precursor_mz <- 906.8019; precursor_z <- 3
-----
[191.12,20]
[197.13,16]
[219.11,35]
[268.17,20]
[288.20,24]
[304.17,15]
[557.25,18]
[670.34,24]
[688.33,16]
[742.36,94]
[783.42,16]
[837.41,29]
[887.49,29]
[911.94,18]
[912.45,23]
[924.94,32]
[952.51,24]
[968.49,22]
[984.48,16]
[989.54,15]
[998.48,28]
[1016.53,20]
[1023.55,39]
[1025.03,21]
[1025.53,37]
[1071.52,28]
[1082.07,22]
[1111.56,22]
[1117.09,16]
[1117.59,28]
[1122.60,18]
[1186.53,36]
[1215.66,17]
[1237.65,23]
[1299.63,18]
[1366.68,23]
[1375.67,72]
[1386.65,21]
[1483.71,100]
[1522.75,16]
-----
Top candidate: SSDPVALLLGDKFPDFEAETTAGPIK 0.90
PTMs: none
Elemental formula: C123H192N28O41
Calculated monoisotopic mass: 2717.3800 Da
Cleavages seen: 9 of 25
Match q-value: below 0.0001
From protein: Glutathione peroxidase (GPX, D8LHH9)
Organism: Ectocarpus siliculosus
Precursor neutral mass: 2717.384 Da
Order not shown by the fragments: S1-V5, G10-K12, P14-F16, A18-K26
Explained peaks:
-----
[191.12,20] unassigned
[197.13,16] unassigned
[219.11,35] unassigned
[268.17,20] internal-PVA
[288.20,24] unassigned
[304.17,15] unassigned
[557.25,18] b6
[670.34,24] b7
[688.33,16] y13(2+)
[742.36,94] unassigned
[783.42,16] b8
[837.41,29] unassigned
[887.49,29] y9
[911.94,18] y17(2+)
[912.45,23] y17(2+) M+1
[924.94,32] unassigned
[952.51,24] unassigned
[968.49,22] y18(2+)
[984.48,16] unassigned
[989.54,15] unassigned
[998.48,28] unassigned
[1016.53,20] y10
[1023.55,39] unassigned
[1025.03,21] y19(2+)
[1025.53,37] y19(2+) M+1
[1071.52,28] unassigned
[1082.07,22] unassigned
[1111.56,22] unassigned
[1117.09,16] y21(2+)
[1117.59,28] y21(2+) M+1
[1122.60,18] unassigned
[1186.53,36] unassigned
[1215.66,17] unassigned
[1237.65,23] unassigned
[1299.63,18] unassigned
[1366.68,23] unassigned
[1375.67,72] y13
[1386.65,21] unassigned
[1483.71,100] unassigned
[1522.75,16] y14
-----

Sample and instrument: The origin of the sample is Ectocarpus siliculosus. Sample conditions: strain: Ec32; material: histones from isolated nuclei; extract: acid-extracted histones, SDS-PAGE gel band, protease digest. Digestion protease: trypsin. Precursors were fragmented using HCD; instrument: Q Exactive HF-X.